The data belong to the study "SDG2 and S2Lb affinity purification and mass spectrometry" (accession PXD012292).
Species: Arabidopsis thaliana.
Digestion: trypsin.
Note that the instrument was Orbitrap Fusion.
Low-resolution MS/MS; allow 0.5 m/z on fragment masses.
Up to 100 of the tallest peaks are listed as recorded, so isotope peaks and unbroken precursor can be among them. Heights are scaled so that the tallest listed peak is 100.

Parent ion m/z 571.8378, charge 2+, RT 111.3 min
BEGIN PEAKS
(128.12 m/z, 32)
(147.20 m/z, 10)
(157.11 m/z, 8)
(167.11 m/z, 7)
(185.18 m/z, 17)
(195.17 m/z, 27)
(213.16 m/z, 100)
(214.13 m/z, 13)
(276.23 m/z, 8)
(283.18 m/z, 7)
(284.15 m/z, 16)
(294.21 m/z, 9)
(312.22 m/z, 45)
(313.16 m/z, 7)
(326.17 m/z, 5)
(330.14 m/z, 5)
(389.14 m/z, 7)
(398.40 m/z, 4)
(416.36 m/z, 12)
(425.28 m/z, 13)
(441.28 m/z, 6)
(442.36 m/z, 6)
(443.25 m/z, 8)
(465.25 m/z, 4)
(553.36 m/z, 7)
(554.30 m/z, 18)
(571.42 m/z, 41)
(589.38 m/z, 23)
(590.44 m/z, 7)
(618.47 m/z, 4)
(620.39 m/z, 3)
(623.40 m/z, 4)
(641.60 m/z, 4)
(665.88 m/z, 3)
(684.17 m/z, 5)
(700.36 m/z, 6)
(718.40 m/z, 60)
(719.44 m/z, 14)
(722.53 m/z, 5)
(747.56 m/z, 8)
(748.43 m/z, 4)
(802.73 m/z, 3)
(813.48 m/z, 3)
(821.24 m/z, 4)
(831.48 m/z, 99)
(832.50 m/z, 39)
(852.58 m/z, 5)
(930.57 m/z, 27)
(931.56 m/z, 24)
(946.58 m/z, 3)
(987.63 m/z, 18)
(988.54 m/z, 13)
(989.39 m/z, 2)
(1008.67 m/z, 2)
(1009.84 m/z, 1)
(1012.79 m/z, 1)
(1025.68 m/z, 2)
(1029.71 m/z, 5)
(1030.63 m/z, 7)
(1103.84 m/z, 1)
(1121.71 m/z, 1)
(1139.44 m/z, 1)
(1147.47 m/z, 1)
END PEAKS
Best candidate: (ac)-IGVIESLLEK
Probability correct: 85%
Calculated mass: 1141.6594 Da; Mass error: +1.4 ppm; Share of listed intensity explained: 73%; Bond coverage: 8 of 9; Measured neutral mass: 1141.661 Da
Assignments: 128.12 is a1, 147.20 is y1, 185.18 is a2, 195.17 is b2-H2O, 213.16 is b2, 276.23 is y2, 284.15 is a3, 294.21 is b3-H2O, 312.22 is b3, 389.14 is y3, 416.36 is y7 2+, 425.28 is b4, 554.30 is b5, 589.38 is y5, 590.44 is y5 iso1, 623.40 is b6-H2O, 700.36 is y6-H2O, 718.40 is y6, 719.44 is y6 iso1, 813.48 is y7-H2O, 831.48 is y7, 832.50 is y7 iso1, 930.57 is y8, 987.63 is y9, 988.54 is y9 iso1